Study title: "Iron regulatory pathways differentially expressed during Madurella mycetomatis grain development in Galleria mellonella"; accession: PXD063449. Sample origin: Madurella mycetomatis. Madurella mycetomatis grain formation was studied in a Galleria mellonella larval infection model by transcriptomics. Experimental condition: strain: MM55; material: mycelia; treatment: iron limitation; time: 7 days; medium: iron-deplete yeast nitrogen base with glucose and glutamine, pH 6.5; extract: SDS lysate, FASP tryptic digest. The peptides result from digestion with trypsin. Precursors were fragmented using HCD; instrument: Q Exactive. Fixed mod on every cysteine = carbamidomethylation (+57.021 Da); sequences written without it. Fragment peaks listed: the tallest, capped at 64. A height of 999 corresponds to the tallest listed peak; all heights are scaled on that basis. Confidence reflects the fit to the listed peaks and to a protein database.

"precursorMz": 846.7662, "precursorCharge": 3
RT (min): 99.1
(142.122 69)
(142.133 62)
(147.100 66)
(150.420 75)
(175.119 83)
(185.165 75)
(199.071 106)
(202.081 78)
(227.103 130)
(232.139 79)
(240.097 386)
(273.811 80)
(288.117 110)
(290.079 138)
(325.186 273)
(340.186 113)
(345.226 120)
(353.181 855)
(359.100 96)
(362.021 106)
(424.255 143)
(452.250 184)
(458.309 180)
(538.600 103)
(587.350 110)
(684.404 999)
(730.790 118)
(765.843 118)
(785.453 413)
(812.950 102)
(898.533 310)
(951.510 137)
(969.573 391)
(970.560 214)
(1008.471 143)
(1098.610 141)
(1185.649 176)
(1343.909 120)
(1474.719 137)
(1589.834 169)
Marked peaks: 175.12 = y1+ | 202.08 = internal-NS | 227.10 = internal-PE | 232.14 = y2+ | 240.10 = b2+ | 288.12 = internal-SEA | 290.08 = internal-CE | 325.19 = a3+ | 340.19 = internal-PEI | 345.23 = y3+ | 353.18 = b3+ | 424.26 = a4+ | 452.25 = b4+ | 458.31 = y4+ | 587.35 = y5+ | 684.40 = y6+ | 785.45 = y7+ | 898.53 = y8+ | 969.57 = y9+ | 1098.61 = y10+ | 1185.65 = y11+ | 1474.72 = y13+
Assignment: (-17.03)-QQLVNSGQLLCESEALTPEILGR (99%)
Modifications: cyclisation to pyroglutamate on the N-terminus
Theoretical neutral mass: 2537.2796 Da
Error: -1.1 ppm
Share of listed intensity explained: 74%
Neutral mass: 2537.277 Da
Residues whose order the peaks leave open: Q1-Q2, N5-L10, C11-E12